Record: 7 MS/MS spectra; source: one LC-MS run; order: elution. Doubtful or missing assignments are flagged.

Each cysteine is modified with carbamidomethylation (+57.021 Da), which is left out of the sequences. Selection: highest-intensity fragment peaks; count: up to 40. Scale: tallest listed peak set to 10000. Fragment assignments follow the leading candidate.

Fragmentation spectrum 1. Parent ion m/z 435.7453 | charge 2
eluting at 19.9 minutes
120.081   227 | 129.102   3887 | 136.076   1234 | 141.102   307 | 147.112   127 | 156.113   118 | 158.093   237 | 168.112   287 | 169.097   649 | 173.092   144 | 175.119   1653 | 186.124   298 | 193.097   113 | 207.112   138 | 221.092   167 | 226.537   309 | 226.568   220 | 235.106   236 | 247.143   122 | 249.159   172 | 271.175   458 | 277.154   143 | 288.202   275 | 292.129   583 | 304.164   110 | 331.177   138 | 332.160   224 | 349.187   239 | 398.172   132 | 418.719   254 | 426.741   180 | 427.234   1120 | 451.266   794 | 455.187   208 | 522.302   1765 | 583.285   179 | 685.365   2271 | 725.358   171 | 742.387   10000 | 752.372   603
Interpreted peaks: 175.119 y1 | 288.202 y2 | 451.266 y3 | 522.302 y4 | 685.365 y5 | 742.387 y6 | 186.124 b2 | 349.187 b3 | 583.285 b5 | 158.093 y1-17 | 271.175 y2-17 | 725.358 y6-17 | 168.112 b2-18 | 169.097 b2-17 | 331.177 b3-18 | 332.160 b3-17 | 426.741 prec-18^2+ | 427.234 prec-17^2+ | 193.097 int(GY-28) | 207.112 int(YA-28) | 221.092 int(GY) | 235.106 int(YA) | 249.159 int(YI-28) | 277.154 int(YI) | 292.129 int(GYA) | 398.172 int(YAY) | 136.076 immonium Y
What it could be:
- KGYAYIR (prob. 0.99)
Calculated mass: 869.4759 Da
Precursor mass error: +0.1 ppm
Observed mass: 869.476 Da

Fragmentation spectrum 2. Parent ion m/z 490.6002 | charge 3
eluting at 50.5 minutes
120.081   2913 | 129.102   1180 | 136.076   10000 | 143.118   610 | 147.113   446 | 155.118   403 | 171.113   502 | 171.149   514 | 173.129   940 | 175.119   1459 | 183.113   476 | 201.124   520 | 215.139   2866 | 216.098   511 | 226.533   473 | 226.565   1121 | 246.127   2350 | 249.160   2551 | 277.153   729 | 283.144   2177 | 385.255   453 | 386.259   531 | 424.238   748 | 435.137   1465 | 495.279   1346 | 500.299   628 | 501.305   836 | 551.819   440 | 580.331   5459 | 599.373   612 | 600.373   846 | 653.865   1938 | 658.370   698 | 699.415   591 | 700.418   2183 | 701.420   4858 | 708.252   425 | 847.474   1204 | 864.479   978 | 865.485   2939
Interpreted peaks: 175.119 y1 | 495.279 y9^2+ | 551.819 y10^2+ | 580.331 y11^2+ | 653.865 y12^2+ | 283.144 a2 | 143.118 int(GI-28) | 171.113 int(GI) | 173.129 int(IS-28) | 183.113 int(IS-18) | 201.124 int(IS) | 216.098 int(SQ) | 120.081 immonium F | 136.076 immonium Y
What it could be:
- YFGISQVGSTVRR (prob. 0.90)
Calculated mass: 1468.7787 Da
Precursor mass error: +0.1 ppm
Observed mass: 1468.779 Da

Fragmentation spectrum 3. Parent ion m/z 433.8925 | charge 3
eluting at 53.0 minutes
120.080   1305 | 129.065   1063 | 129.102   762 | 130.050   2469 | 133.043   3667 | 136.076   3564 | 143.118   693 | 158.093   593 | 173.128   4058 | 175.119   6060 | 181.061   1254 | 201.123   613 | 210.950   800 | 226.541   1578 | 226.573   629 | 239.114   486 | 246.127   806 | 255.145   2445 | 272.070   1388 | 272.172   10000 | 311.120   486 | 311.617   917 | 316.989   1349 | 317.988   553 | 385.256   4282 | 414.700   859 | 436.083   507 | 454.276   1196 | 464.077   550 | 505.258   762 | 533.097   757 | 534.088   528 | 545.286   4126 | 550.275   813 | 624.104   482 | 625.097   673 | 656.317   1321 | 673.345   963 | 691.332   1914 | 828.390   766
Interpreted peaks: 175.119 y1 | 505.258 y4 | 691.332 y5 | 828.390 y6 | 414.700 y6^2+ | 550.275 y9^2+ | 201.123 b2 | 158.093 y1-17 | 173.128 a2
What it could be:
- SLGLTHWQAMR (prob. 0.99)
Calculated mass: 1298.6554 Da
Precursor mass error: +0.2 ppm
Observed mass: 1298.656 Da

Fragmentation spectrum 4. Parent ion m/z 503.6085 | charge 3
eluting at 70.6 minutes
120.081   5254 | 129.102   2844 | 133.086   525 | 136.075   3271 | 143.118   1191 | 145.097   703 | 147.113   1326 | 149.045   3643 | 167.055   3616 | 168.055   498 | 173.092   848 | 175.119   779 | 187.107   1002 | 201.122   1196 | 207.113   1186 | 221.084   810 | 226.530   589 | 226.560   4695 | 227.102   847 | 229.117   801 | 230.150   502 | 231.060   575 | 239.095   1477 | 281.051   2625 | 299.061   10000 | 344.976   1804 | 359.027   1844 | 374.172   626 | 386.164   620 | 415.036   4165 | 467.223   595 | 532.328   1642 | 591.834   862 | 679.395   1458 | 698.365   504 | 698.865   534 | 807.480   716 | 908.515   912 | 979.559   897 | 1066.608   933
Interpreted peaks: 175.119 y1 | 1066.608 y9 | 698.365 y12^2+ | 229.117 b2 | 201.122 a2 | 120.081 immonium F | 698.865 y12^2+ isotope
What it could be:
- LDDVTATKFPVFR (prob. 0.90)
Calculated mass: 1507.8035 Da
Precursor mass error: +0.1 ppm
Observed mass: 1507.804 Da

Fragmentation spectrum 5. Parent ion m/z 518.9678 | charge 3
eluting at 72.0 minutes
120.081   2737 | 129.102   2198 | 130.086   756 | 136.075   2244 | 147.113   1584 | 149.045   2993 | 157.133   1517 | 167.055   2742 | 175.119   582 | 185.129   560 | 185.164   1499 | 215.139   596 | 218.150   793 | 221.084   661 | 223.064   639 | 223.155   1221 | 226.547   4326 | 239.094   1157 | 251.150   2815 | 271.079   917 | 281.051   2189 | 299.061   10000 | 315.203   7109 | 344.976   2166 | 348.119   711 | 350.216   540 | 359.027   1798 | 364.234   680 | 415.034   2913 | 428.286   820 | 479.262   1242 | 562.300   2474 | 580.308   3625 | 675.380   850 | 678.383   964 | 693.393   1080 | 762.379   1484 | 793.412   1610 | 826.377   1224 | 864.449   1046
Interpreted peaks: 147.113 y1 | 185.129 b2 | 129.102 y1-18 | 130.086 y1-17 | 157.133 a2 | 120.081 immonium F
What it could be:
- AILHVLFDLEKEK (prob. 0.60)
- something else (prob. 0.40)
Observed mass: 1553.882 Da
Another precursor seems to contribute: HLLDTIADSYIPAK [z=3] - 218.150 y2 | 251.150 b2 | 315.203 y3 | 364.234 b3 | 428.286 y4 | 479.262 b4 | 580.308 b5 | 678.383 y6 | 693.393 b6 | 793.412 y7 | 864.449 y8

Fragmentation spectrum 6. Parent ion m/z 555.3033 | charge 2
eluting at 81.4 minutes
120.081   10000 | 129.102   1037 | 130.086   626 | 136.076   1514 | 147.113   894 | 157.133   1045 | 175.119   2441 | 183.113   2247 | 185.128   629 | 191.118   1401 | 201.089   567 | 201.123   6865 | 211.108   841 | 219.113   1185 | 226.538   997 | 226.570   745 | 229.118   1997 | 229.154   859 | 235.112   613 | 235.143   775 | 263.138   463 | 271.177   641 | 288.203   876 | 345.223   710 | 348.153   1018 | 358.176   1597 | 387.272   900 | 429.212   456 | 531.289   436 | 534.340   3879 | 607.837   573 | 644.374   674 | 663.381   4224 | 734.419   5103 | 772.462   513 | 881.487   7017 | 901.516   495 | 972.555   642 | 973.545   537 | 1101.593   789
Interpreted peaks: 175.119 y1 | 288.203 y2 | 387.272 y3 | 534.340 y4 | 663.381 y5 | 734.419 y6 | 881.487 y7 | 229.118 b2 | 271.177 y2-17 | 211.108 b2-18 | 358.176 b3-18 | 429.212 b4-18 | 201.123 a2 | 191.118 int(FA-28) | 201.089 int(AE) | 219.113 int(FA) | 348.153 int(FAE) | 120.081 immonium F
What it could be:
- EVFAEFVIR (prob. 0.99)
Calculated mass: 1108.5917 Da
Precursor mass error: +0.3 ppm
Observed mass: 1108.592 Da
Another precursor seems to contribute: IAYVLEAEKLADAVR [z=3] - 185.128 b2 | 345.223 y3 | 531.289 y5 | 644.374 y6 | 772.462 y7 | 1101.593 y10

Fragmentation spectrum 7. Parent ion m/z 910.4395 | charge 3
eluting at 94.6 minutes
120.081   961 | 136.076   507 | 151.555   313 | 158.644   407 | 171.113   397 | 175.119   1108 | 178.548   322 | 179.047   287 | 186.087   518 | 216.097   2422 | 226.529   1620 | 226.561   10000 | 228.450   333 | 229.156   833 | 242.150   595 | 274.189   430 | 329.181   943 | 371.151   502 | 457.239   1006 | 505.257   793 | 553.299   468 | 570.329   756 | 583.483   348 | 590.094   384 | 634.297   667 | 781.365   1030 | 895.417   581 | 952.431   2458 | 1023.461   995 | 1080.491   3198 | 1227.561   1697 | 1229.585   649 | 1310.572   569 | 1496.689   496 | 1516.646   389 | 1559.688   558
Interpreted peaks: 175.119 y1 | 505.257 y4 | 634.297 y5 | 781.365 y6 | 895.417 y7 | 952.431 y8 | 1023.461 y9 | 1080.491 y10 | 1227.561 y11 | 1559.688 y14 | 216.097 b2 | 329.181 b3 | 457.239 b4 | 570.329 b5 | 553.299 b5-17 | 171.113 int(GI) | 186.087 int(GQ) | 242.150 int(LQ) | 120.081 immonium F
What it could be:
- TNLQILDSSVVGQM[+15.9949]FGAGNFECGIR (prob. 0.99)
Calculated mass: 2728.2949 Da
Precursor mass error: +0.7 ppm
Observed mass: 2728.297 Da

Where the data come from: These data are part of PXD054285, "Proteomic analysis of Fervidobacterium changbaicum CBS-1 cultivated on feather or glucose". Origin (species): Fervidobacterium changbaicum. The sample: strain: CBS-1; genome: CP026721. The protein sample was treated with trypsin for digestion. Data were collected on Orbitrap Exploris 480.